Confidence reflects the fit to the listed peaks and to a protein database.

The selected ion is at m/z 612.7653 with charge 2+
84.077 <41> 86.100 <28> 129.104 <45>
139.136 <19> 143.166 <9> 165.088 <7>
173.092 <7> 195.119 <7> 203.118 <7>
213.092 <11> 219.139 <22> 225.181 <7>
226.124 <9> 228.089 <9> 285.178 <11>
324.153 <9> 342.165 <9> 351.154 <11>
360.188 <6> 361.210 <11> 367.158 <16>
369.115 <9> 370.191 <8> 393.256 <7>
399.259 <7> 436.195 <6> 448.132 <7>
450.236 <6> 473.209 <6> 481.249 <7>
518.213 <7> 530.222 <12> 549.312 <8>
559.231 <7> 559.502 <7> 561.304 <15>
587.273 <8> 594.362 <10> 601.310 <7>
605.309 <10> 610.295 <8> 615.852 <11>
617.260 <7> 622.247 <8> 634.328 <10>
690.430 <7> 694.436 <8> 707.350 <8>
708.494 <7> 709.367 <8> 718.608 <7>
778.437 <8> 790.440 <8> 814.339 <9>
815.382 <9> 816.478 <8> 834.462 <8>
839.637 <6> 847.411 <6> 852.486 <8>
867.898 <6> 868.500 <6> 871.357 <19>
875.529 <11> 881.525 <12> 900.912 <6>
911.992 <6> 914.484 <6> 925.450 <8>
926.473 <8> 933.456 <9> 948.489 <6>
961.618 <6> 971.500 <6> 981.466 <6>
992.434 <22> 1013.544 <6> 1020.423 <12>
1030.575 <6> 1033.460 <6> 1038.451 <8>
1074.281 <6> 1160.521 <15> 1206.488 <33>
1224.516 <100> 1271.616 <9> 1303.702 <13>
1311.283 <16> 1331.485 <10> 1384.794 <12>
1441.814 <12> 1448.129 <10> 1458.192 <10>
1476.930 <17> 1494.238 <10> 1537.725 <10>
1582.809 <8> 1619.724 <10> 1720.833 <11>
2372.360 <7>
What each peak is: y7++ = 436.20; y6 = 814.34; y7 = 871.36; b9 = 1020.42
Candidate sequences:
- [-17.0265]-QEIGDKNDHW 0.85
Modifications: cyclisation to pyroglutamate on the N-terminus
Theoretical neutral mass: 1223.5207 Da
Matched intensity: 4%
Cleavages seen: 3 of 9
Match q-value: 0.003
Protein: E3 ubiquitin-protein ligase DZIP3 (DZIP3, Q86Y13)
Location: 207-216
Organism: Homo sapiens
Observed mass: 1223.516 Da
Order taken from the database: Q1-I3, D5-H9

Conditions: In terms of species, the sample is from Homo sapiens. Conditions of this sample: strain: LCL 721.220; material: B-lymphoblast cell line; genotype: HLA-B*44:02 with tapasin; extract: MHC class I immunoaffinity purified peptides, acid eluted; fraction: 3. Digestion: none; peptides measured without protease treatment. Run on TripleTOF 5600.